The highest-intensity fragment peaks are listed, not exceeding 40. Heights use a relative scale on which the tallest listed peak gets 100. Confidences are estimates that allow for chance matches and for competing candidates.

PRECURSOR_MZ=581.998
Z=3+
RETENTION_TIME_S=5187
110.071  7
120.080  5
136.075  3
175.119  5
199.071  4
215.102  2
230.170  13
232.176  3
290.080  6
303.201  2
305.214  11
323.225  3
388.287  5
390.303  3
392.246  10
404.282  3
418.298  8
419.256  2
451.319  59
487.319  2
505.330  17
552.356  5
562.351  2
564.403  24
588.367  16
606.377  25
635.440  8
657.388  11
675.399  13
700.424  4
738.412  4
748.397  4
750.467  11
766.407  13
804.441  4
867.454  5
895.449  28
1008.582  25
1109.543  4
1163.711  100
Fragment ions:
* 451.319 = y1+ +K(tmtpro)
* 564.403 = y2+ +L
* 635.440 = y3+ +A
* 750.467 = y4+ +D
* 392.246 = b1+ +(tmtpro)-S
* 505.330 = b2+ +L
* 606.377 = b3+ +T
* 766.407 = b4+ +C(cam)
* 895.449 = b5+ +E
* 1109.543 = b7+ +VD
* 487.319 = b2-H2O+
* 588.367 = b3-H2O+
* 748.397 = b4-H2O+
* 738.412 = a4+
* 867.454 = a5+
* 215.102 = VD internal
* 290.080 = C(cam)E internal
* 305.214 = whole tag
Candidate: (tmtpro)-SLTC(cam)EVDALK(tmtpro) (prob. 99%)
Matched intensity: 52%; Cleavages seen: 9 of 9; From protein: Vimentin (Vim, P20152); Location: 325-334; Measured neutral mass: 1742.972 Da

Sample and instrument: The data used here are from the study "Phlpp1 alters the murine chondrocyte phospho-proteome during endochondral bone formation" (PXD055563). Sample species: Mus musculus. The sample: material: chondrocytes; extract: total protein (unenriched); fraction: 03. Digested with trypsin. Instrument of acquisition: Orbitrap Fusion Lumos.